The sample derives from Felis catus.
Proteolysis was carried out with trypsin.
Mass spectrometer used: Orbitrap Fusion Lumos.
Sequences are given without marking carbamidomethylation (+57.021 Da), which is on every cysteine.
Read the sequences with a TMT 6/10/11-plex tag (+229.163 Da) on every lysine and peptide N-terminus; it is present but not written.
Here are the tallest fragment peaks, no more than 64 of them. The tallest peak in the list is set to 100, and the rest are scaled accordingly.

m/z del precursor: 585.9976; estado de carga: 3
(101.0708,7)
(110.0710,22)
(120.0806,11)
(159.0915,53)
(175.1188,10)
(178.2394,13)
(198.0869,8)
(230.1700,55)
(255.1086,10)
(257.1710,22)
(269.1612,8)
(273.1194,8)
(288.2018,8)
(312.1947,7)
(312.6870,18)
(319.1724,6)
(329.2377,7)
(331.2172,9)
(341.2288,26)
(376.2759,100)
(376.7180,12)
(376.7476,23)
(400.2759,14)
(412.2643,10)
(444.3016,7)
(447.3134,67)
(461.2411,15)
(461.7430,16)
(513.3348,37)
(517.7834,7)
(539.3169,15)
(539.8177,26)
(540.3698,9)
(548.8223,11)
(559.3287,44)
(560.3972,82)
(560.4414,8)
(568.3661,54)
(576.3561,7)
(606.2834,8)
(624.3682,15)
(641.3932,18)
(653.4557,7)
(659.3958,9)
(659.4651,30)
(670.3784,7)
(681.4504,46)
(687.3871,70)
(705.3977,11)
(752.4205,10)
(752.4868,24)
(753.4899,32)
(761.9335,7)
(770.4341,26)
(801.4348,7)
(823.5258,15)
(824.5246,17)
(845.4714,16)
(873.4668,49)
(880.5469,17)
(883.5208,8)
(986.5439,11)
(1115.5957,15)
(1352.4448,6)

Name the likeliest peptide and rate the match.
TLDQWLEQHK
Probability correct: 0.99

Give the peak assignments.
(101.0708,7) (immonium Q)
(110.0710,22) (immonium H)
(120.0806,11) (unassigned)
(159.0915,53) (immonium W)
(175.1188,10) (unassigned)
(178.2394,13) (unassigned)
(198.0869,8) (unassigned)
(230.1700,55) (whole tag)
(255.1086,10) (unassigned)
(257.1710,22) (y2++)
(269.1612,8) (unassigned)
(273.1194,8) (unassigned)
(288.2018,8) (unassigned)
(312.1947,7) (unassigned)
(312.6870,18) (y3-NH3++)
(319.1724,6) (unassigned)
(329.2377,7) (unassigned)
(331.2172,9) (b1)
(341.2288,26) (unassigned)
(376.2759,100) (y1)
(376.7180,12) (y4-H2O++)
(376.7476,23) (unassigned)
(400.2759,14) (unassigned)
(412.2643,10) (unassigned)
(444.3016,7) (b2)
(447.3134,67) (unassigned)
(461.2411,15) (unassigned)
(461.7430,16) (unassigned)
(513.3348,37) (y2)
(517.7834,7) (unassigned)
(539.3169,15) (unassigned)
(539.8177,26) (unassigned)
(540.3698,9) (unassigned)
(548.8223,11) (unassigned)
(559.3287,44) (b3)
(560.3972,82) (unassigned)
(560.4414,8) (unassigned)
(568.3661,54) (unassigned)
(576.3561,7) (unassigned)
(606.2834,8) (unassigned)
(624.3682,15) (y3-NH3)
(641.3932,18) (y3)
(653.4557,7) (unassigned)
(659.3958,9) (a4)
(659.4651,30) (unassigned)
(670.3784,7) (unassigned)
(681.4504,46) (unassigned)
(687.3871,70) (b4)
(705.3977,11) (unassigned)
(752.4205,10) (y4-H2O)
(752.4868,24) (unassigned)
(753.4899,32) (unassigned)
(761.9335,7) (unassigned)
(770.4341,26) (y4)
(801.4348,7) (unassigned)
(823.5258,15) (unassigned)
(824.5246,17) (unassigned)
(845.4714,16) (a5)
(873.4668,49) (b5)
(880.5469,17) (unassigned)
(883.5208,8) (y5)
(986.5439,11) (b6)
(1115.5957,15) (b7)
(1352.4448,6) (unassigned)